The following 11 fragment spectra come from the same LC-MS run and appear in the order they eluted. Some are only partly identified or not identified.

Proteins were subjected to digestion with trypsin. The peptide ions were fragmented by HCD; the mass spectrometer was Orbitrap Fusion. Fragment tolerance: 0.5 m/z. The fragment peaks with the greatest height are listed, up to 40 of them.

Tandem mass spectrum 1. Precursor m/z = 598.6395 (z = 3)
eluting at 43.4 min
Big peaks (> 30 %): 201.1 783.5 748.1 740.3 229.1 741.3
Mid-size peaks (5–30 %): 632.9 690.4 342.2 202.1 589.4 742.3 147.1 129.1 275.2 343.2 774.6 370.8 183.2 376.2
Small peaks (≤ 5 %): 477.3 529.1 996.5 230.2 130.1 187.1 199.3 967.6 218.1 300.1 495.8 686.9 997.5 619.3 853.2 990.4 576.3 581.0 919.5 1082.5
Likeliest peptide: DLAN(deam)DGYRAIQVTTGAK
Confidence: moderate, 75%
Not ruled out: DLANDGYRAIQ(deam)VTTGAK (very weak, 20%)
Annotated peaks, assuming the first: 201.1 a2, 783.5 y15(2+), 748.1 y14(2+), 229.1 b2, 632.9 y12(2+), 690.4 y13(2+), 147.1 y1, 129.1 y1-18, 275.2 y3, 774.6 y15-18(2+), 376.2 y4, 477.3 y5, 218.1 y2, 300.1 b3, 576.3 y6

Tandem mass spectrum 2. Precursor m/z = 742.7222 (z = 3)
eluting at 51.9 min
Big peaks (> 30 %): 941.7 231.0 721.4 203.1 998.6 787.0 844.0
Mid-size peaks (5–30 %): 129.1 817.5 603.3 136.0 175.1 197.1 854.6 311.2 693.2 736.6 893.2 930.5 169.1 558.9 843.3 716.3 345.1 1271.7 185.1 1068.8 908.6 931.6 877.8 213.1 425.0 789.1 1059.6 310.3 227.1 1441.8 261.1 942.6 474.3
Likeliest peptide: TENPVIMGLSSQN(deam)GQLRGPVK
Confidence: strong, 90%
Not ruled out: TENPVIMGLSSQ(deam)NGQLRGPVK (very weak, 5%)
Precursor mass error: -1.2 ppm
Share of listed intensity explained: 54%
Source protein: Probable ATP-dependent RNA helicase DDX6 (Ddx6, P54823)
Annotated peaks, assuming the first: 941.7 y18(2+), 231.0 b2, 721.4 y14(2+), 203.1 a2, 998.6 y19(2+), 787.0 y15(2+), 129.1 y1-18, 854.6 y8, 693.2 y13(2+), 893.2 y17(2+), 843.3 y16(2+), 345.1 b3, 1271.7 y12, 213.1 b2-18, 425.0 b4-17 or y12(3+), 1441.8 y14

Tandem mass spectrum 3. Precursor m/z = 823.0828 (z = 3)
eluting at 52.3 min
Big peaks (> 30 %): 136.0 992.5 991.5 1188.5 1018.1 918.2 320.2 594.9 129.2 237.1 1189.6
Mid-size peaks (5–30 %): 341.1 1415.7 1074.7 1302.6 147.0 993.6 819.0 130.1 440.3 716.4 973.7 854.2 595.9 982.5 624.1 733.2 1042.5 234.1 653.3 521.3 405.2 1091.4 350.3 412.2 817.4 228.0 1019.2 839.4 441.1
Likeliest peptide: no reliable match

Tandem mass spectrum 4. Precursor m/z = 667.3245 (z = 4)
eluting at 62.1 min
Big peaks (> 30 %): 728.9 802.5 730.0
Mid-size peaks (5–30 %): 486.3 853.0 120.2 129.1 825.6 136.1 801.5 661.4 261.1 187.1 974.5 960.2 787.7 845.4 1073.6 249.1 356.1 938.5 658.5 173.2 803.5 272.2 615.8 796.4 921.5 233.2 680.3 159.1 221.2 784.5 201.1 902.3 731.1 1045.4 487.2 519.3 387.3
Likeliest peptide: AGEEFTIDVTFPEEYHAENLK(ac)GK
Confidence: strong, 85%
Precursor mass error: +5.3 ppm
Share of listed intensity explained: 60%
Annotated peaks: 728.9 y12(2+), 802.5 y13(2+), 486.3 y12(3+), 853.0 y14(2+), 120.2 imm(F), 129.1 b2 or y1-18, 136.1 imm(Y), 801.5 y7, 187.1 y2-17, 960.2 y16(2+) or b17-18(2+), 845.4 b8-18, 938.5 y8, 615.8 y10(2+), 921.5 y8-17, 680.3 y11(2+), 784.5 y7-17, 902.3 y15(2+), 1045.4 b10-18, 387.3 b4

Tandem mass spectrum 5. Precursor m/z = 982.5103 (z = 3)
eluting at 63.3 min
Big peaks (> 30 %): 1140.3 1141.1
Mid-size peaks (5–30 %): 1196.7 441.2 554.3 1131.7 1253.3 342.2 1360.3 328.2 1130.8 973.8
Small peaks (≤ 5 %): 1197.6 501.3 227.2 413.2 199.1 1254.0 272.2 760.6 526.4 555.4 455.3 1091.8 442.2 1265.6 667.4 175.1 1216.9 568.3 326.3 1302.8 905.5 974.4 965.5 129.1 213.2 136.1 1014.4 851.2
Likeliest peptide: unknown

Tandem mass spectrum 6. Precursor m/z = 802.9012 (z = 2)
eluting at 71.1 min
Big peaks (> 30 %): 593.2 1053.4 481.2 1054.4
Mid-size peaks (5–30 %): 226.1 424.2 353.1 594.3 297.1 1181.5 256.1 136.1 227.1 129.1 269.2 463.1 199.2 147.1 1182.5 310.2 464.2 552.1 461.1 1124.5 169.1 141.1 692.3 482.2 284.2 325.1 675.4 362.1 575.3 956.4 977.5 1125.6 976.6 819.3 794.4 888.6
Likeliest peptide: (fo)-INPAGAPTYVPGEYK
Confidence: strong, 90%
Precursor mass error: -0.2 ppm
Share of listed intensity explained: 74%
Annotated peaks: 593.2 y5, 1053.4 y9, 481.2 b5, 1054.4 y9 iso1, 424.2 b4, 353.1 b3, 594.3 y5 iso1, 1181.5 y11, 256.1 b2, 136.1 imm(Y), 129.1 y1-18, 463.1 b5-18, 147.1 y1, 1182.5 y11 iso1, 310.2 y2, 552.1 b6, 1124.5 y10, 692.3 y6, 482.2 b5 iso1, 325.1 a3, 575.3 y5-18, 956.4 y8, 1125.6 y10 iso1

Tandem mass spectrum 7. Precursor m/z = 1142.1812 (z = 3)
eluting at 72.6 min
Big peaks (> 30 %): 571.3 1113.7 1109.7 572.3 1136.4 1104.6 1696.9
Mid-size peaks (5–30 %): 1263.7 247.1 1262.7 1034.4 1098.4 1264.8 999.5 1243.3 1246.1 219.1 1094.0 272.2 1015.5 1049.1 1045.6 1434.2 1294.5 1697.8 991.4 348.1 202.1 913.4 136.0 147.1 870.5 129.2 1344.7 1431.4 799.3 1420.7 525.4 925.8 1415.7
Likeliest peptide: VFMIEEAQRPGEYMTAFEDEHGTYIMNSK picked at isotope +1
Confidence: strong, 90%
Share of listed intensity explained: 20%
Annotated peaks: 1104.6 b9, 247.1 b2, 219.1 a2, 1294.5 y11, 348.1 y3, 913.4 y8, 136.0 imm(Y), 147.1 y1, 129.2 y1-18

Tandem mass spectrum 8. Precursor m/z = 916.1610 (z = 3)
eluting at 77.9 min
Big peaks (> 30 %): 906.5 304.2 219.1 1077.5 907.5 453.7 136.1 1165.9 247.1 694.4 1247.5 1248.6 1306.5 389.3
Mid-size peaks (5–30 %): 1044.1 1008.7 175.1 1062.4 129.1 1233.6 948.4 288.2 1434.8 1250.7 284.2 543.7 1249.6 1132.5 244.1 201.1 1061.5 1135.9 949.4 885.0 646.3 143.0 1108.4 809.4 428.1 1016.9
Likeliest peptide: FVGIN(deam)QAGQVALLQTQGNPDGHVILR
Confidence: weak, 55%
Not ruled out: FVGINQ(deam)AGQVALLQTQGNPDGHVILR (very weak, 35%); FVGINQAGQ(deam)VALLQTQGNPDGHVILR (very weak, 5%)
Annotated peaks, assuming the first: 906.5 y8, 304.2 b3, 219.1 a2, 1077.5 y10, 907.5 y8 iso1, 453.7 y8(2+), 1165.9 y22(2+), 247.1 b2, 694.4 y6, 1306.5 y12, 389.3 a4, 1044.1 y20(2+), 1008.7 y19(2+), 175.1 y1, 288.2 y2, 1434.8 y13, 1250.7 y24(2+), 543.7 b11(2+), 201.1 y3(2+), 1108.4 y21(2+), 809.4 y7

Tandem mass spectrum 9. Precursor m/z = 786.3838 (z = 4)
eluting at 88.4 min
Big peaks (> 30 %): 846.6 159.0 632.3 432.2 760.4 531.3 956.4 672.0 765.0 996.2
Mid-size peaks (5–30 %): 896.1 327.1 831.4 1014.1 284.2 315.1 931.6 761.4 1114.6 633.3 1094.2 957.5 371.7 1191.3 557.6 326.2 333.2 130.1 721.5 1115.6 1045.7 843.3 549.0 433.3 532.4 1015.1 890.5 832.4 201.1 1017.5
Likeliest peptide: GTWQSGFFDHGSFKEIMAPWAQTVVTGR picked at isotope +2
Confidence: strong, 90%
Share of listed intensity explained: 43%
Source protein: Acetyl-CoA carboxylase 2 (Acacb, E9Q4Z2)
Annotated peaks: 632.3 y6, 432.2 y4, 760.4 y7, 531.3 y5, 327.1 b3-18, 831.4 y8, 1014.1 b18(2+), 315.1 y3-18, 761.4 y7 iso1, 1114.6 y10, 633.3 y6 iso1, 1191.3 b21(2+), 333.2 y3, 433.3 y4 iso1, 532.4 y5 iso1, 832.4 y8 iso1, 1017.5 y9

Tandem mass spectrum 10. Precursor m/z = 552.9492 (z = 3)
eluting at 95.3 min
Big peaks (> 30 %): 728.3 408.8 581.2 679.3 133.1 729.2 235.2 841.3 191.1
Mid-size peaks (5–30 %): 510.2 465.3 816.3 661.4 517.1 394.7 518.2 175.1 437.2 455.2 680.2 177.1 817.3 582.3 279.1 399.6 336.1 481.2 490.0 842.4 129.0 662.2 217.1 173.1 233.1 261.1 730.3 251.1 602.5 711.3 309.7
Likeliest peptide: (fo)-GIHTLEHLFAGFMR
Confidence: moderate, 80%
Annotated peaks: 728.3 y6, 408.8 b7(2+), 581.2 y5, 679.3 b6, 729.2 y6 iso1, 841.3 y7, 510.2 y4, 465.3 b8(2+), 816.3 b7, 661.4 y11(2+) or b6-18, 175.1 y1, 437.2 b4, 680.2 b6 iso1, 817.3 b7 iso1, 582.3 y5 iso1, 336.1 b3, 490.0 y8(2+), 842.4 y7 iso1, 711.3 y6-17

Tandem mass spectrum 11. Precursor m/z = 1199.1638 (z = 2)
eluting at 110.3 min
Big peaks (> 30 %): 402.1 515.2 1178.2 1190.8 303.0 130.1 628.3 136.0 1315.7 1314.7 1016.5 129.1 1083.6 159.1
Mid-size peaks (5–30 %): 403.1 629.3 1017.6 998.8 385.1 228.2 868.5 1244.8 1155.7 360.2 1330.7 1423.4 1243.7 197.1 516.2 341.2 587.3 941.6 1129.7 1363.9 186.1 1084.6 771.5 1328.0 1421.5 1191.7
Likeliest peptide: (carb)-MQVILLDKVANLGSLGDQVNVK
Confidence: strong, 85%
Precursor mass error: +1.4 ppm
Share of listed intensity explained: 60%
Annotated peaks: 402.1 b3, 515.2 b4, 303.0 b2, 628.3 b5, 1315.7 y13 iso1, 1314.7 y13, 1016.5 y10, 129.1 y1-18, 1083.6 b9, 403.1 b3 iso1, 1017.6 y10 iso1, 998.8 y19(2+), 385.1 b3-17, 228.2 y2-18, 360.2 y3, 1243.7 y12, 516.2 b4 iso1, 587.3 y5, 1129.7 y11, 1363.9 b12-18, 1084.6 b9 iso1, 771.5 y15(2+)